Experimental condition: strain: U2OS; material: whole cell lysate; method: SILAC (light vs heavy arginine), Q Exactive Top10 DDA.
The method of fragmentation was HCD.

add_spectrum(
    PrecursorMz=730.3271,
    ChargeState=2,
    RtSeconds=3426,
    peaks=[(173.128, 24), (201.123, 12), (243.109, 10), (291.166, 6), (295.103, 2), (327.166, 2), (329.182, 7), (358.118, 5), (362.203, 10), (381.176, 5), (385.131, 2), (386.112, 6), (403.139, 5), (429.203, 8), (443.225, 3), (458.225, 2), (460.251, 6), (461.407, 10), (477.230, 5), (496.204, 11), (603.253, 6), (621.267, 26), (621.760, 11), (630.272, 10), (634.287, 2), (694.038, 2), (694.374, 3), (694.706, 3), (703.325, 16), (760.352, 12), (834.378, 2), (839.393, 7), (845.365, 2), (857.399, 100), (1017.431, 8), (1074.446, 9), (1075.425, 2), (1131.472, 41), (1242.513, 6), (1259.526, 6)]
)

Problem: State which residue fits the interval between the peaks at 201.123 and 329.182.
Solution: The two peaks differ by 128.059; this matches glutamine (Q), residue mass 128.059.

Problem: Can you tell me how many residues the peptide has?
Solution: Length: 15 residues.

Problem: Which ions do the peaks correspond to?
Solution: 857.399 (y9), 1131.472 (y12), 621.267 (y13-H2O²⁺), 173.128 (a2), 703.325 (y7), 201.123 (b2), 760.352 (y8), 496.204 (internal PGPED), 621.760 (y13-NH3²⁺), 630.272 (y13²⁺), 243.109 (internal QGG), 362.203 (y4), 1074.446 (y11), 429.203 (y9²⁺), 1017.431 (y10), 329.182 (b3), 839.393 (y9-H2O), 291.166 (y3), 1242.513 (y13-NH3), 1259.526 (y13), 603.253 (b6), 381.176 (internal PGPE), 477.230 (y5), 403.139 (internal QGGC(cam)), 443.225 (b5)

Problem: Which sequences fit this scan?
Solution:
1) SLQGGC(cam)PGPEDAGSK - firm

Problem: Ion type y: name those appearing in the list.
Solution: y3, y4, y5, y7, y8, y9, y10, y11, y12 and y13.

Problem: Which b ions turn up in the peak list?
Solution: b2, b3, b5 and b6.

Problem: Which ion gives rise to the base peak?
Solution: It is y9 at m/z 857.399: the last 9 residues (PGPEDAGSK), charge 1+.

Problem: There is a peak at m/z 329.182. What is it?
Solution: The peak at m/z 329.182 is the ion b3, which here means the first 3 residues (SLQ), charge 1+.